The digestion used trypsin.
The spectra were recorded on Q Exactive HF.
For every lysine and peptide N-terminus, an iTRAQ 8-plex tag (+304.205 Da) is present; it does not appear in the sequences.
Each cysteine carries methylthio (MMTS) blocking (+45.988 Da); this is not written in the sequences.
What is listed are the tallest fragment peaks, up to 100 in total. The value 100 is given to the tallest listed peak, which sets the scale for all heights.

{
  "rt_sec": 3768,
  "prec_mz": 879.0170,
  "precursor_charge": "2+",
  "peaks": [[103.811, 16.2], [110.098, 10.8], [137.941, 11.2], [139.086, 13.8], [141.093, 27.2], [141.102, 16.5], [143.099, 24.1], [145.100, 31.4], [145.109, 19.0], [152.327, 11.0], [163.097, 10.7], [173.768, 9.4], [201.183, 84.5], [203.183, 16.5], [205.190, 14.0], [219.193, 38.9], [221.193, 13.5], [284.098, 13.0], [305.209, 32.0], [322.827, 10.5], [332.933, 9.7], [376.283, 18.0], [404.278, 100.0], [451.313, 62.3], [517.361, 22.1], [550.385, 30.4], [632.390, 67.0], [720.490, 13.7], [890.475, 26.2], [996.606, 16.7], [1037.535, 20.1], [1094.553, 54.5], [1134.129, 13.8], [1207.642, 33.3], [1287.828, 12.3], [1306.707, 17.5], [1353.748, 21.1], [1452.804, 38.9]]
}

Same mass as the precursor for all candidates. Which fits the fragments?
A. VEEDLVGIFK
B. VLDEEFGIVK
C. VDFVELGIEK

Option B: VLDEEFGIVK. Ion types: b and y; matched: 5 for A, 13 for B and 4 for C.

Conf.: near certain, 99%
Fragment assignments: 451.313 (y1), 550.385 (y2), 720.490 (y4), 996.606 (y6), 1353.748 (y9), 404.278 (b1), 517.361 (b2), 632.390 (b3), 890.475 (b5), 1037.535 (b6), 1094.553 (b7), 1207.642 (b8), 1306.707 (b9), 376.283 (a1), 305.209 (tag ion)